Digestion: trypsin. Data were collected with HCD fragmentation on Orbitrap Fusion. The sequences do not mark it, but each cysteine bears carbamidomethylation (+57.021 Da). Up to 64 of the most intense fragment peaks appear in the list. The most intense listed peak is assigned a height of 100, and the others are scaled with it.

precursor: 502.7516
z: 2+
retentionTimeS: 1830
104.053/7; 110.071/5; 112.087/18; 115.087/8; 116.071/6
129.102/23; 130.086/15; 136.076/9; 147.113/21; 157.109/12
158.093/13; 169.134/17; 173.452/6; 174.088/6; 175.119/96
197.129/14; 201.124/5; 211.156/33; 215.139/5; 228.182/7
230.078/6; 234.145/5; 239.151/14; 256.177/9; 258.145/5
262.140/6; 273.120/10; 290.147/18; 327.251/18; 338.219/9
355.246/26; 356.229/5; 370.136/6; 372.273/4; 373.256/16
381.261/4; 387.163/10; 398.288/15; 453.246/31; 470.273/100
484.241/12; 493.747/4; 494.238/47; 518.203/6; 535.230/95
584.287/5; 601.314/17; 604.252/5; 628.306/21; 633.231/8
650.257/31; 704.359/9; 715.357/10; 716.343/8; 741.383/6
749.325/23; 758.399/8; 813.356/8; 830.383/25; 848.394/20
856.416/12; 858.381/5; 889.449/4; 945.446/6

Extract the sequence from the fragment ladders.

From precursor m/z 502.7516 and charge 2+, the neutral mass comes to 1003.489 Da.

y-ion series, C-terminus onward, starting at 19.018 (water plus a proton):
y1 175.119: +156.101 = R
y2 290.147: +115.028 = D
y4 535.230: +245.083 = perhaps M + N (order unknown)
y5 650.257: +115.027 = D
y6 749.325: +99.068 = V
y7 848.394: +99.069 = V
Between the last y ion and the whole peptide (MH+): 156.10 = R

b ladder, read from the N-terminal end, beginning with a proton (1.007):
b2 256.177: +255.170 = perhaps R + V (order unknown)
b3 355.246: +99.069 = V
b4 470.273: +115.027 = D
b5 601.314: +131.041 = M
b6 715.357: +114.043 = N
b7 830.383: +115.026 = D
From the last b ion to the whole peptide (MH+, less water): 156.10 = R

The matching peptide is RVVDMNDR; 1003.487 Da is its calculated mass.

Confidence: 99%
Ion assignments: b4 (470.273) | y1 (175.119) | y4 (535.230) | p-NH3(2+) (494.238) | b4-NH3 (453.246) | y5 (650.257) | b3 (355.246) | b7 (830.383) | y6 (749.325) | y7 (848.394) | immonium R-NH3 (112.087) | a3 (327.251) | y2 (290.147) | b5 (601.314) | b2-NH3 (239.151) | y1-NH3 (158.093) | y1-H2O (157.109) | y2-NH3 (273.120) | b6 (715.357) | y3-NH3 (387.163) | b2 (256.177) | b3-NH3 (338.219) | b7-NH3 (813.356) | y5-NH3 (633.231) | a2 (228.182) | immonium M (104.053) | y4-NH3 (518.203) | internal ND (230.078) | b5-NH3 (584.287) | p-H2O(2+) (493.747)